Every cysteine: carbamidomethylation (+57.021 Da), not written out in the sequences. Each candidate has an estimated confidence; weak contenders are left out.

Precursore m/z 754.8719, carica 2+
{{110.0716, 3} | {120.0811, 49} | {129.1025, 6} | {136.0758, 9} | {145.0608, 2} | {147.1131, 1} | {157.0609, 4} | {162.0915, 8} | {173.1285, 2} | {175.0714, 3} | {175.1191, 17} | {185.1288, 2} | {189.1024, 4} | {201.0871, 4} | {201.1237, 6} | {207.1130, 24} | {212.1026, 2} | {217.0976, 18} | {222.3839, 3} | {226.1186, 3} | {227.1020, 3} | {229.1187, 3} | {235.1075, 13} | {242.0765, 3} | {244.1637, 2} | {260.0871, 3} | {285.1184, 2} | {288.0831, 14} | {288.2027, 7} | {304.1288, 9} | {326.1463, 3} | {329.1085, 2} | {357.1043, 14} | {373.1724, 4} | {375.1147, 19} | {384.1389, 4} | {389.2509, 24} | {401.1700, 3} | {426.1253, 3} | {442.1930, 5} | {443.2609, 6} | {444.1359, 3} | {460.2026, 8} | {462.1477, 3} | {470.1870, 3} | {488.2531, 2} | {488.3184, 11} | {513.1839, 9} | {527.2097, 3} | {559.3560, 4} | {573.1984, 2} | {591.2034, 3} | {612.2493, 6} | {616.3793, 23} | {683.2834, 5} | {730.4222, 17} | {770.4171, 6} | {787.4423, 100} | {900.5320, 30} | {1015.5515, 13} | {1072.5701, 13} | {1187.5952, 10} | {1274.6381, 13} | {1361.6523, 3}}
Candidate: FSSN(deam)GDIGNGAVTLR 99%
Modified residues: deamidation on N4
Explained intensity: 77%
Measured neutral mass: 1507.729 Da
Order not shown by the fragments: none
Interpreted peaks: imm(F) (120.0811); SS-H2O internal (157.0609); VT-CO internal (173.1285); SS internal (175.0714); y1 (175.1191); VT internal (201.1237); a2 (207.1130); b2-H2O (217.0976); DI internal (229.1187); b2 (235.1075); SN(deam)G-H2O internal (242.0765); SN(deam)G internal (260.0871); N(deam)GD internal (288.0831); y2 (288.2027); b3-H2O (304.1288); SN(deam)GD internal (375.1147); y3 (389.2509); y4 (488.3184); y5 (559.3560); b6-H2O (591.2034); y6 (616.3793); y7 (730.4222); y8-NH3 (770.4171); y8 (787.4423); y9 (900.5320); y10 (1015.5515); y11 (1072.5701); y12 (1187.5952); y13 (1274.6381); y14 (1361.6523)

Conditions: This one is from Verticillium dahliae JR2. The sample: strain: JR2; material: mycelium; medium: potato dextrose medium; time: 5 days growth; extract: GFP-Trap pull-down eluate. Cleavage enzyme: trypsin. The instrument was Q Exactive HF. Where isotope peaks gave a fragment's charge, it was converted to its singly charged m/z.